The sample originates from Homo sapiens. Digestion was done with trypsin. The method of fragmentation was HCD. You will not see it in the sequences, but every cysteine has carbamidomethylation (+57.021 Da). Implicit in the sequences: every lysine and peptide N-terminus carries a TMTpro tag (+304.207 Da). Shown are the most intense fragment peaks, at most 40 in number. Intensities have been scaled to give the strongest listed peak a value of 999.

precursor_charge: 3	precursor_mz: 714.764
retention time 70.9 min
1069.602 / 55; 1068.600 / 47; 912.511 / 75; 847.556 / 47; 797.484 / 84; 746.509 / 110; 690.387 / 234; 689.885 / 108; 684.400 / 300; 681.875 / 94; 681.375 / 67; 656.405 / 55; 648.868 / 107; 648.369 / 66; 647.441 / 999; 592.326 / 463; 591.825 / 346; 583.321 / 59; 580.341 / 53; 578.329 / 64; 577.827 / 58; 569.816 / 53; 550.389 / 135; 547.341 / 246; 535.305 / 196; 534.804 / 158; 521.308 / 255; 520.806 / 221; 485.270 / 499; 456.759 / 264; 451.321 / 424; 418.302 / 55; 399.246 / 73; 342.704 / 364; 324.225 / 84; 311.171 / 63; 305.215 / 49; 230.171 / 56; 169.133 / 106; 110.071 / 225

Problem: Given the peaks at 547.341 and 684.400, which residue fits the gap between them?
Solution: The peaks are 137.059 apart, matching histidine (H) with residue mass 137.059.

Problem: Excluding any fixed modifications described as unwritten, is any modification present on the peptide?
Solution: Modifications to report: none.

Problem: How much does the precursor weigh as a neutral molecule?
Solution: 2141.270 Da, which is the difference m/z − 1.00728 multiplied by 3.

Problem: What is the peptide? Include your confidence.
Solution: {"LEHIDGVNLTVPVK": 0.99}

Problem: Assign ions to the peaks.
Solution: 110.071 immonium H; 305.215 cleaved tag; 324.225 y3²⁺; 342.704 b3²⁺; 399.246 b4²⁺; 418.302 b1; 451.321 y1; 456.759 b5²⁺; 485.270 b6²⁺; 534.804 b7²⁺; 535.305 b7²⁺+i; 547.341 b2; 550.389 y2; 591.825 b8²⁺; 592.326 b8²⁺+i; 647.441 y3; 648.369 b9²⁺; 656.405 a3; 684.400 b3; 689.885 b10-H2O²⁺; 746.509 y4; 797.484 b4; 847.556 y5; 912.511 b5; 1068.600 b7; 1069.602 b7+i

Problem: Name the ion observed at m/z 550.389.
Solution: For m/z 550.389, the assignment is y2: the last 2 residues (VK), charge 1+.

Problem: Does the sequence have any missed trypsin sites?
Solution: Missed cleavages: none.